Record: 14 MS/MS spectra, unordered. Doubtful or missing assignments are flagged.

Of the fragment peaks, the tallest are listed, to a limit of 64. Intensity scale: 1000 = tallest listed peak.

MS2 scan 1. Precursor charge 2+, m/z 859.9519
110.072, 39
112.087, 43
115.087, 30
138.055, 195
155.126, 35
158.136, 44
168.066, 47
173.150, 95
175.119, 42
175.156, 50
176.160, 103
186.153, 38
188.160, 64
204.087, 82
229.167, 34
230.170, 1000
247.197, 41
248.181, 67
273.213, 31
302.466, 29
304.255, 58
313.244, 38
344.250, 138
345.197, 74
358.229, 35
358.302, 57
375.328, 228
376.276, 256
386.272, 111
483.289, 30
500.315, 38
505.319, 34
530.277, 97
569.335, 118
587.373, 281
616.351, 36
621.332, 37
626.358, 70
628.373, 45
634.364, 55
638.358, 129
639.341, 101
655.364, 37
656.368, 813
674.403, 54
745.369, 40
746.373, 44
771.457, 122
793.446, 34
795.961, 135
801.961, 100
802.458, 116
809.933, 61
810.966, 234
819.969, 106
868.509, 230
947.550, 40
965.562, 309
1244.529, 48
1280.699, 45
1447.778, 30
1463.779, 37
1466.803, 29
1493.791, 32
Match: [TMT6plex]-RNSS[Phospho]PPPSPNK[TMT6plex]
Probability correct: 0.75
Other contenders: [TMT6plex]-RNSSPPPS[Phospho]PNK[TMT6plex], probability 0.15; [TMT6plex]-RNS[Phospho]SPPPSPNK[TMT6plex], probability 0.10
Localization is not certain.
Ions assigned (first sequence):
- tag ion, 230.170
- b4-H3PO4+, 656.368
- y7+, 965.562
- y3+, 587.373
- y1+, 376.276
- p-H3PO4++, 810.966
- y6+, 868.509
- y5+, 771.457
- b3-H2O+, 569.335
- b1+, 386.272
- y4+, 674.403
- imm. R-NH3, 112.087
- b2+, 500.315
- y7++, 483.289

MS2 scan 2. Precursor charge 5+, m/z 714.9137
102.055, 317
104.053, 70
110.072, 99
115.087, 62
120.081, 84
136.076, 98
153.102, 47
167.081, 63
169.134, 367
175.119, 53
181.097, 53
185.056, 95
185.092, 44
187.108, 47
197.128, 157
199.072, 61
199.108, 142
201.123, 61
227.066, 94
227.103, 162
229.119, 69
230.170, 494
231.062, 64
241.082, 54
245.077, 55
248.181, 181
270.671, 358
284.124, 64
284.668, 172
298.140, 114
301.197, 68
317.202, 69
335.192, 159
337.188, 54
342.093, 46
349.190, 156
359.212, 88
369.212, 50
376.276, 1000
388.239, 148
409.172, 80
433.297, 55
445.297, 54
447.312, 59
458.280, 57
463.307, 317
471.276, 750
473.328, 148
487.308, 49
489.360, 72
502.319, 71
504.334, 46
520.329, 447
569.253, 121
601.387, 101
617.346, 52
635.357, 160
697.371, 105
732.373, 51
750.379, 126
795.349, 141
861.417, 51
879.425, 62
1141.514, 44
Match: not identified

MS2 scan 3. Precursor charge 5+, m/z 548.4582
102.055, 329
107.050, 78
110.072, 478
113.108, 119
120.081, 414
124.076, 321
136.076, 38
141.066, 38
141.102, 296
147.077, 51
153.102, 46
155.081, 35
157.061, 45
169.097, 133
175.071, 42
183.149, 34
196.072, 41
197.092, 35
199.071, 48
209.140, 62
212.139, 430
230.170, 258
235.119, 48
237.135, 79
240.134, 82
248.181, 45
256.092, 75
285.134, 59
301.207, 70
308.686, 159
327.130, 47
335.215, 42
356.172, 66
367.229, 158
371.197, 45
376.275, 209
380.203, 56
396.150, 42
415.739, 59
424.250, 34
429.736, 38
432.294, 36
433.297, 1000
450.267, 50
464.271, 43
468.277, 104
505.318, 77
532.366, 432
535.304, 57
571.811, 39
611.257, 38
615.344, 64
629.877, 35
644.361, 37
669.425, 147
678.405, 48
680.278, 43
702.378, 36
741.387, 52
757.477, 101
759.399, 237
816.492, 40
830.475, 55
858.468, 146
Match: [TMT6plex]-HTFSGVAS[Phospho]VESSS[Phospho]GEAFHVGK[TMT6plex]
Probability correct: 0.25
Other contenders: [TMT6plex]-HTFSGVASVESS[Phospho]S[Phospho]GEAFHVGK[TMT6plex], probability 0.25; [TMT6plex]-HTFSGVASVES[Phospho]SS[Phospho]GEAFHVGK[TMT6plex], probability 0.20; [TMT6plex]-HTFSGVAS[Phospho]VES[Phospho]SSGEAFHVGK[TMT6plex], probability 0.10; something else, probability 0.20
Localization is not certain.
Ions assigned (first sequence):
- y2+, 433.297
- imm. H, 110.072
- y3+, 532.366
- imm. F, 120.081
- imm. E, 102.055
- tag ion, 230.170
- b5+, 759.399
- y1+, 376.275
- b1+, 367.229
- y4+, 669.425
- b6+, 858.468
- b2+, 468.277
- internal HV, 237.135
- internal AFH, 356.172
- b3+, 615.344
- internal HV-CO, 209.140
- internal FH, 285.134
- b5++, 380.203
- a6+, 830.475
- b5-H2O+, 741.387
- internal SS-CO, 147.077
- b2-H2O+, 450.267
- b5-H2O++, 371.197
- internal SS-H2O, 157.061
- internal SS, 175.071
- y4++, 335.215
- y5+, 816.492
- y9-H3PO4++, 571.811
- b6++, 429.736
- b4+, 702.378

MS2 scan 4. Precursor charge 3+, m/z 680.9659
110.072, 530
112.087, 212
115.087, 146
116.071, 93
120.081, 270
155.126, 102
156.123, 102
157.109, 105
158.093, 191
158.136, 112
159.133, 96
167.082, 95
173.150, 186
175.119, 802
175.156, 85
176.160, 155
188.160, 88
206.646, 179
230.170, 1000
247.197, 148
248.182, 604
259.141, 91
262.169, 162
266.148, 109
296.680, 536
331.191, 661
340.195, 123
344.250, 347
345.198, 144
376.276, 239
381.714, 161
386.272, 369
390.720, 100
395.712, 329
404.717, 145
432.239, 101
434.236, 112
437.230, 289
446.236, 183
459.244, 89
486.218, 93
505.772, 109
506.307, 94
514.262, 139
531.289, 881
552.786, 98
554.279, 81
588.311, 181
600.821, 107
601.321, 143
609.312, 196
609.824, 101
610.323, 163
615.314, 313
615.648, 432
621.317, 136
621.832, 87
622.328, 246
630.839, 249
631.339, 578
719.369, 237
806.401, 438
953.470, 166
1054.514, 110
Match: none found

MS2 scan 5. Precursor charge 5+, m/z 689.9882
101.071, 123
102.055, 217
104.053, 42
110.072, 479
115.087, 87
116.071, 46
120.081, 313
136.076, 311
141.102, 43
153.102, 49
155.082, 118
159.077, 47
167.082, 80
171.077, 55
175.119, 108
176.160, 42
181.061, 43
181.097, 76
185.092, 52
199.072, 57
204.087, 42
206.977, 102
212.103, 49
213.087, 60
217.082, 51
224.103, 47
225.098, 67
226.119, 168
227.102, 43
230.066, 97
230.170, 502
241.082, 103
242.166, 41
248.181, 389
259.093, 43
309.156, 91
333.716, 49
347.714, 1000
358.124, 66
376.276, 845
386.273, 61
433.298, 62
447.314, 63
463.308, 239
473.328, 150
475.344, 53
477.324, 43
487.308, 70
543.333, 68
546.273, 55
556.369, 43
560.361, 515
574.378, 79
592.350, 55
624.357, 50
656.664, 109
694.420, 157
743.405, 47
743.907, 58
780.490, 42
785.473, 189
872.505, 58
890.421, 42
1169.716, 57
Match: unassigned

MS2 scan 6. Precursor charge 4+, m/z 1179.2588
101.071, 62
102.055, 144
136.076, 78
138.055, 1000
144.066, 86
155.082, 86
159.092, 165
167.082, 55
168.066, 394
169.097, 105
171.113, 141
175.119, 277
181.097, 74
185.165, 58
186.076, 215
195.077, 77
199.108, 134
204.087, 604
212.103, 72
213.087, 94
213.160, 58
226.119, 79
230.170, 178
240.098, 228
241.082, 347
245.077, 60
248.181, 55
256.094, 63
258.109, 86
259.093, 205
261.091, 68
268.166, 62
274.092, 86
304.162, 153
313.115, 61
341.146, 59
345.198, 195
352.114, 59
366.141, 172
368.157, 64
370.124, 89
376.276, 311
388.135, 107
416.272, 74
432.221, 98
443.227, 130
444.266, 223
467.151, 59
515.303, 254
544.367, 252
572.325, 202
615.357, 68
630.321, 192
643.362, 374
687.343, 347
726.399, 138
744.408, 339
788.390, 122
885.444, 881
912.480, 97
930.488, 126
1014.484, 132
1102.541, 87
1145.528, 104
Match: not identified

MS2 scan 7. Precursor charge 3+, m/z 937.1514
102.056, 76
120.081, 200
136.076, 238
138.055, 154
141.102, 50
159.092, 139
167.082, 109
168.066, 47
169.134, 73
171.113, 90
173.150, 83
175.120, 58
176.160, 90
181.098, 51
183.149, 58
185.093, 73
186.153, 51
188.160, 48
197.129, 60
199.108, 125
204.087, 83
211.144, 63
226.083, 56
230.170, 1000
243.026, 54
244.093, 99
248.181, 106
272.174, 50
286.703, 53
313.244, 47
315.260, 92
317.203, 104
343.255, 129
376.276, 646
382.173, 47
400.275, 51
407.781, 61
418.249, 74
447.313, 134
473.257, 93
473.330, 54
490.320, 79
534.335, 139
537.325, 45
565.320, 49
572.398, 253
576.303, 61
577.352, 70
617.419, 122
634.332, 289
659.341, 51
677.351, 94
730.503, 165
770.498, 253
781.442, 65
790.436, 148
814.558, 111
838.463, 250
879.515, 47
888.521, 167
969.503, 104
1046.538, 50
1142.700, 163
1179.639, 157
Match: unidentified

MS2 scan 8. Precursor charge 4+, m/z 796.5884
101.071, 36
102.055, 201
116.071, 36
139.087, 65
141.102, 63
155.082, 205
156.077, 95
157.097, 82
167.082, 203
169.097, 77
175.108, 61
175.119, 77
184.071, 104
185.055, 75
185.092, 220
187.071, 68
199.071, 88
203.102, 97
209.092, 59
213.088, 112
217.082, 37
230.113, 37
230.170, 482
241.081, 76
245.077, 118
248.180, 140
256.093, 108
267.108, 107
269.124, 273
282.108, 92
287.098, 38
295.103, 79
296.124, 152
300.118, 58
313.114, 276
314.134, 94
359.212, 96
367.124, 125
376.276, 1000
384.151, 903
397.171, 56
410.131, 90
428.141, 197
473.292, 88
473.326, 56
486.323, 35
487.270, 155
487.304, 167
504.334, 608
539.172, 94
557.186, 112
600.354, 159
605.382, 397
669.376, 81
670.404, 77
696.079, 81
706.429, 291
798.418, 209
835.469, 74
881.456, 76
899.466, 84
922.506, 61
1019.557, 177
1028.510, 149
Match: not identified

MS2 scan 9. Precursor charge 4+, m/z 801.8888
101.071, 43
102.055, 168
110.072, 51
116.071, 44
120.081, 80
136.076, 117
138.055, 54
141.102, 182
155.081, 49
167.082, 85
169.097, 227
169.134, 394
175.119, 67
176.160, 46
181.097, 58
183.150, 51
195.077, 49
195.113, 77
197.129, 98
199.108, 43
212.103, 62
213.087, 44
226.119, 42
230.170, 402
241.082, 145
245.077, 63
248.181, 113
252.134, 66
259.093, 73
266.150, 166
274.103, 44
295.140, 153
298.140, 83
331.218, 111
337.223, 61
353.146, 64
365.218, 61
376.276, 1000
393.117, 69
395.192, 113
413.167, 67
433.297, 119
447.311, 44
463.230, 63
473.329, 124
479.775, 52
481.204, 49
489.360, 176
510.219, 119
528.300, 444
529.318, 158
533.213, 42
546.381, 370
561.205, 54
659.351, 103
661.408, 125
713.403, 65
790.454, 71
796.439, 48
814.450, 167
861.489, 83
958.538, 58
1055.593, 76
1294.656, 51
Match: none found

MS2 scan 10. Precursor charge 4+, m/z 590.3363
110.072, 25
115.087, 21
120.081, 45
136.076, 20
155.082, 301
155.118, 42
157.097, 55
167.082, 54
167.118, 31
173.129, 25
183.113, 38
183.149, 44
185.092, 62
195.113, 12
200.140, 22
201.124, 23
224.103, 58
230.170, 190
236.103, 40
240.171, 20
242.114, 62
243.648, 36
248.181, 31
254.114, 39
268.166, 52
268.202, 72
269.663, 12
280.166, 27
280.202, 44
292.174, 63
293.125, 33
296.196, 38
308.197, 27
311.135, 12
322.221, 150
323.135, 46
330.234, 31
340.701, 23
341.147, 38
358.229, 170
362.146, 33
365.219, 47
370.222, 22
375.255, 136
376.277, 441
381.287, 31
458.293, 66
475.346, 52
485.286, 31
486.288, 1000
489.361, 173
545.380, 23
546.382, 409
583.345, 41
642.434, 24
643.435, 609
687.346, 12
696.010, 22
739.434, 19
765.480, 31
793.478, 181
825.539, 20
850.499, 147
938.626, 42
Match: unassigned

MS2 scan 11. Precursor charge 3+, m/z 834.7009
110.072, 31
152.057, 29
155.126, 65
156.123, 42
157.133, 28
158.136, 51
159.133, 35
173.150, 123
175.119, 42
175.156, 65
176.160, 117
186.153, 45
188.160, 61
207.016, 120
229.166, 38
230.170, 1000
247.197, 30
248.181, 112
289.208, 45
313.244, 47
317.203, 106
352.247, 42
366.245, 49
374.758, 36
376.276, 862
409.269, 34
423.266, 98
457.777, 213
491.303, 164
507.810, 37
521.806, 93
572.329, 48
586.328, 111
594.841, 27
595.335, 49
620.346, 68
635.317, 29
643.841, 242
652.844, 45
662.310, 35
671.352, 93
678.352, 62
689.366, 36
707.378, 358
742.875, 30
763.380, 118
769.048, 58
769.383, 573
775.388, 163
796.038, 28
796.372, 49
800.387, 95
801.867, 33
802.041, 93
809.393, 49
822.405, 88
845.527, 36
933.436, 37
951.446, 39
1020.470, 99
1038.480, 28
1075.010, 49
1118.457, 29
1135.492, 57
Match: [TMT6plex]-SGK[TMT6plex]NS[Phospho]QEDS[Phospho]EDSEDK[TMT6plex]
Probability correct: 0.99
Other contenders: -
Chemical formula: C86[13C]12H161N22[15N]3O46P2
Calculated monoisotopic mass: 2501.0816 Da
Precursor error: -0.3 ppm
Order not fixed by the main ion series: G2-K3, S5-E7, D8-S9
Ions assigned:
- tag ion, 230.170
- y1+, 376.276
- y4+, 707.378
- b8-H3PO4++, 643.841
- b5-H3PO4++, 457.777
- y2+, 491.303
- b7-H3PO4++, 586.328
- b1+, 317.203
- y7-H3PO4+, 1020.470
- b4++, 423.266
- p-H3PO4+++, 802.041
- b6-H3PO4++, 521.806
- y5+, 822.405
- y3+, 620.346
- y8-H3PO4+, 1135.492
- b3++, 366.245
- a1+, 289.208
- y6+, 951.446
- y6-H2O+, 933.436
- y4-H2O+, 689.366
- b4+, 845.527
- b7++, 635.317

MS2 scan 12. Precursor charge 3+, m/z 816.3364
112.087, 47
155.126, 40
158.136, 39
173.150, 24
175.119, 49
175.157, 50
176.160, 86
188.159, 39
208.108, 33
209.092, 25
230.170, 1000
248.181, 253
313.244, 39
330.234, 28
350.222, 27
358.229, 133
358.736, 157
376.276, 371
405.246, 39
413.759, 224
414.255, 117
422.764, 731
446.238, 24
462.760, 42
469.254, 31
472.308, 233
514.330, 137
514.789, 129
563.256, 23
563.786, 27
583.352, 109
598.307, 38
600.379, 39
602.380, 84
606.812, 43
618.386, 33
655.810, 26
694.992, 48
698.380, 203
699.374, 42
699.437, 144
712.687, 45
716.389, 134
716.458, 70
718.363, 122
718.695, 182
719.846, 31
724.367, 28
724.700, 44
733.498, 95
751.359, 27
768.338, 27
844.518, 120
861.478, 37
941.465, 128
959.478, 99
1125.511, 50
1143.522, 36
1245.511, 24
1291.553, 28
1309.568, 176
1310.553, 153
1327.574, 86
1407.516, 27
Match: [TMT6plex]-QRS[Phospho]DQDS[Phospho]DS[Phospho]DQPSRK[TMT6plex]
Probability correct: 0.99
Other contenders: -
Chemical formula: C82[13C]8H152N27[15N]2O44P3
Calculated monoisotopic mass: 2445.9970 Da
Precursor error: -3.9 ppm
Order not fixed by the main ion series: S3-D10, P12-R14
Ions assigned:
- tag ion, 230.170
- y5++, 422.764
- y1+, 376.276
- y5-H2O++, 413.759
- b4-H3PO4+, 698.380
- y4++, 358.736
- y4-NH3+, 699.437
- b2+, 514.330
- b1+, 358.229
- y7-H3PO4++, 514.789
- b6-H3PO4+, 941.465
- y5+, 844.518
- y5-NH3++, 414.255
- b3-H3PO4+, 583.352
- y3-NH3+, 602.380
- y4+, 716.458
- imm. R-NH3, 112.087
- b4-H3PO4+ isotope, 699.374
- internal QPSR, 469.254
- a1+, 330.234
- y4-NH3++, 350.222

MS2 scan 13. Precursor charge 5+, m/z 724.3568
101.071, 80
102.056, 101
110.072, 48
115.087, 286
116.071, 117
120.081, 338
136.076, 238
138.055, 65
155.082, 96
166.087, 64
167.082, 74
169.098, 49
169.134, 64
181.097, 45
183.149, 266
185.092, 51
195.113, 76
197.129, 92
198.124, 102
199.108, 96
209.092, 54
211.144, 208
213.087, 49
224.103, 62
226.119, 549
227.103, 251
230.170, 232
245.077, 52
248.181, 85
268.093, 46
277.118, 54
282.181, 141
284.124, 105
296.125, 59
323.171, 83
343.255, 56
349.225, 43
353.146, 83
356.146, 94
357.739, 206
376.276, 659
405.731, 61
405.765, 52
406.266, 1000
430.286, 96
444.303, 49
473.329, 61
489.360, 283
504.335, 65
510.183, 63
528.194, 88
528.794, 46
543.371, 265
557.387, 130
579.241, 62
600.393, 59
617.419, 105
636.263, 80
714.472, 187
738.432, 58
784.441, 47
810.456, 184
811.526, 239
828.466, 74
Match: unassigned

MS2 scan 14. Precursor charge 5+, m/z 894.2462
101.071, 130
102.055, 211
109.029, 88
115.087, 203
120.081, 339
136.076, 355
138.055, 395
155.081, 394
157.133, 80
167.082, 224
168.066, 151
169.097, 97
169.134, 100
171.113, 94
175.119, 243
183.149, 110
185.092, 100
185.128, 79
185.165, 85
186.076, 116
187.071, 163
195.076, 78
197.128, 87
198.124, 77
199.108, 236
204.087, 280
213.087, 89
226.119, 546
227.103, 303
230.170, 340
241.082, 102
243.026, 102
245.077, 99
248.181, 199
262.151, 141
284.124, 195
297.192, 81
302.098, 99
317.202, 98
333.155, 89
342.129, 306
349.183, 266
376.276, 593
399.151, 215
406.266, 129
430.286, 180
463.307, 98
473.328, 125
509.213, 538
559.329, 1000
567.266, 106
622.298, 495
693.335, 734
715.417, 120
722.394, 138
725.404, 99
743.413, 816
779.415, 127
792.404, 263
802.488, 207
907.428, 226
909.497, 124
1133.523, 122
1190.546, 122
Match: unknown

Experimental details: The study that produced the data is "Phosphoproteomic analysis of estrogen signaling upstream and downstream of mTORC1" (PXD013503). The sample was sourced from Homo sapiens. MS instrument: Q Exactive.